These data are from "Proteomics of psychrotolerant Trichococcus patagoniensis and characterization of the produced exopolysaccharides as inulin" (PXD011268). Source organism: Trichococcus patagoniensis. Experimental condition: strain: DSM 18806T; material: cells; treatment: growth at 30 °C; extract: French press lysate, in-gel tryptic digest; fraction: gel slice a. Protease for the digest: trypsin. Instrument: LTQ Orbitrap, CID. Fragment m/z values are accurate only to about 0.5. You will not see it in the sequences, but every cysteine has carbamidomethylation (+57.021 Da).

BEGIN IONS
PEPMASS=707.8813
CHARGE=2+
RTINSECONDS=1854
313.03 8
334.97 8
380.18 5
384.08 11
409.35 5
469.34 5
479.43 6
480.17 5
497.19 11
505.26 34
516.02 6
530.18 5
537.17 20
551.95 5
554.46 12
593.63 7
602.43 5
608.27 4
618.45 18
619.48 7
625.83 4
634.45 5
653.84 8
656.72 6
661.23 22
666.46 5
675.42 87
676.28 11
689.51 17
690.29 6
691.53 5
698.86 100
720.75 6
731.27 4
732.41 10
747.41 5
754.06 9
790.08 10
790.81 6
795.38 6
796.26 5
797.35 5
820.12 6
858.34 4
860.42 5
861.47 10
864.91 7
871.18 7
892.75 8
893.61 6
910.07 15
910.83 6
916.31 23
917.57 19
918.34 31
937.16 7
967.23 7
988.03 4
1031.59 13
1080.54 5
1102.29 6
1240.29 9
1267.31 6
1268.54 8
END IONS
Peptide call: QALALGAEGVGLCR
Reliability: 0.99
PTMs: only the fixed ones
Theoretical neutral mass: 1413.7398 Da
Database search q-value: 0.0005
Source protein: Pyruvate, phosphate dikinase (C8U37_10580, A0A2T5IMY6)
Location: 548-561
Precursor neutral mass: 1413.748 Da
Annotated peaks: [(313.03, "b(3)"), (334.97, "y(2)"), (384.08, "b(4)"), (469.34, "a(5)"), (480.17, "b(5)-17"), (497.19, "b(5)"), (505.26, "y(4)"), (537.17, "b(6)-17"), (554.46, "b(6)"), (661.23, "y(6)"), (698.86, "p-18^2"), (754.06, "b(8)"), (790.08, "y(7)"), (861.47, "y(8)"), (918.34, "y(9)"), (967.23, "b(11)"), (1031.59, "y(10)"), (1080.54, "b(12)"), (1240.29, "b(13)"), (1268.54, "y(13)-18")]